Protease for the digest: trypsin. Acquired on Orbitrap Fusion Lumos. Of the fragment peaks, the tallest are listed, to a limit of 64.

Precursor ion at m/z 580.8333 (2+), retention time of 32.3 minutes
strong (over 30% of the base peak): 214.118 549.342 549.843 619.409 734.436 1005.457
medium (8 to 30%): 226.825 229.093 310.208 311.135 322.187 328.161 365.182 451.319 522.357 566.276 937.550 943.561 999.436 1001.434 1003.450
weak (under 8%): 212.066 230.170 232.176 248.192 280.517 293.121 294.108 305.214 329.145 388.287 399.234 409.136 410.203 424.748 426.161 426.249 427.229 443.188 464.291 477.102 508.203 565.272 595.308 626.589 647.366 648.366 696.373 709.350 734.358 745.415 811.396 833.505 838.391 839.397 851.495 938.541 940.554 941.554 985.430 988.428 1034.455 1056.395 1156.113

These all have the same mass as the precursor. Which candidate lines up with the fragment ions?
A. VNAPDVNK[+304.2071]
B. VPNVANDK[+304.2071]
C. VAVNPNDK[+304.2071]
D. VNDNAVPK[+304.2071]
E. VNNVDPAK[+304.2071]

E - VNNVDPAK[+304.2071].

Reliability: near certain, 99%
Peak labels:
451.319,y1 +K[+304.2071]
522.357,y2 +A
619.409,y3 +P
734.436,y4 +D
833.505,y5 +V
214.118,b2 +VN
328.161,b3 +N
427.229,b4 +V
311.135,b3-NH3
410.203,b4-NH3
399.234,a4
329.145,NVD internal
443.188,NNVD internal
305.214,intact tag